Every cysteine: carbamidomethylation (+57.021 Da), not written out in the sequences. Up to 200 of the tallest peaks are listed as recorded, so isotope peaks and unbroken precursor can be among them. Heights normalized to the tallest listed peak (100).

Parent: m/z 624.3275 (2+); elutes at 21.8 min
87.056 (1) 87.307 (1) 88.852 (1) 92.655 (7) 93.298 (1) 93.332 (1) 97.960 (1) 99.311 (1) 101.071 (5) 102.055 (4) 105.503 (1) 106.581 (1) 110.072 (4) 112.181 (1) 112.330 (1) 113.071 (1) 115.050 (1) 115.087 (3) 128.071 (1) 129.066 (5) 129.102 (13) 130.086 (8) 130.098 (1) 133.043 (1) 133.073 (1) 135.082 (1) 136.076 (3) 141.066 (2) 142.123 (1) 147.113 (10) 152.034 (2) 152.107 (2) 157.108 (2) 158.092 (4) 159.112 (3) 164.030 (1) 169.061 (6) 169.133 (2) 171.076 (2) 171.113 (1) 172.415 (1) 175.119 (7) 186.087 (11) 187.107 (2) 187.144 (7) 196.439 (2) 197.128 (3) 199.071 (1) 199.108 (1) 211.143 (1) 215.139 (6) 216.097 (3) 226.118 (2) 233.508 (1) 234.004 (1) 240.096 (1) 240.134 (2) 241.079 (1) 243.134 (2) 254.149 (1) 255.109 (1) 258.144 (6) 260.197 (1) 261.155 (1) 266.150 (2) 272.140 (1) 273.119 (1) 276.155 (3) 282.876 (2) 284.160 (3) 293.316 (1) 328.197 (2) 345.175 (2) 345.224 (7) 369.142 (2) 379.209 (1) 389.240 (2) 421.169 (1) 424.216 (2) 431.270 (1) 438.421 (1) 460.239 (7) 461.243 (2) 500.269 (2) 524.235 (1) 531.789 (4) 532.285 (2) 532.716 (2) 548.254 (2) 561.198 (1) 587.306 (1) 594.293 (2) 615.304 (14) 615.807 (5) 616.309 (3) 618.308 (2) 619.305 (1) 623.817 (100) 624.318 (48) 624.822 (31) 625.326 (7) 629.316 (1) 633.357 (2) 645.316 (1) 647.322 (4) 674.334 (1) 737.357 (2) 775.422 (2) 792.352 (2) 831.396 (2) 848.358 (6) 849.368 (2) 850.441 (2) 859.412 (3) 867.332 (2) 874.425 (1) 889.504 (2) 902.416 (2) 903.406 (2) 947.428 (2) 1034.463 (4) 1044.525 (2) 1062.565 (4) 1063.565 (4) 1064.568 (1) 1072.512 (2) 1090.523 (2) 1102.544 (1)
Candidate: GQSSLKEEIEK (99%)
Monoisotopic mass: 1246.6405 Da
Cleavages seen: 7 of 10
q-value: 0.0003
Measured neutral mass: 1246.640 Da
Order not shown by the fragments: G1-Q2, S4-L5
Labelled peaks: 101.071 immonium Q; 102.055 immonium E; 129.102 y1-H2O; 130.086 y1-NH3; 147.113 y1; 158.092 a2; 169.061 b2-NH3; 186.087 b2; 255.109 b3-H2O; 258.144 y2-H2O; 273.119 b3; 276.155 y2; 379.209 y6-H2O 2+; 389.240 y3; 500.269 y4-H2O; 531.789 y9 2+; 587.306 y10-NH3 2+; 629.316 y5-H2O; 647.322 y5; 775.422 y6; 859.412 b8; 1062.565 y9; 1063.565 y9 iso1; 1064.568 y9 iso2

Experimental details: The sample was prepared from Sparus aurata. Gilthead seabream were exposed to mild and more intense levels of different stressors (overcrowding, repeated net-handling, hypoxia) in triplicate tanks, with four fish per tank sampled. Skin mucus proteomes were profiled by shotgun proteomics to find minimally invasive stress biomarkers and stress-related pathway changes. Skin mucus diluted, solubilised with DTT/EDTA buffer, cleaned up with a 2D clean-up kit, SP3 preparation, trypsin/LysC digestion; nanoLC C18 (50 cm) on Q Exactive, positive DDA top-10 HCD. The sample: material: skin mucus; treatment: hypoxia. Digestion was done with trypsin. The peptides were measured on Q Exactive.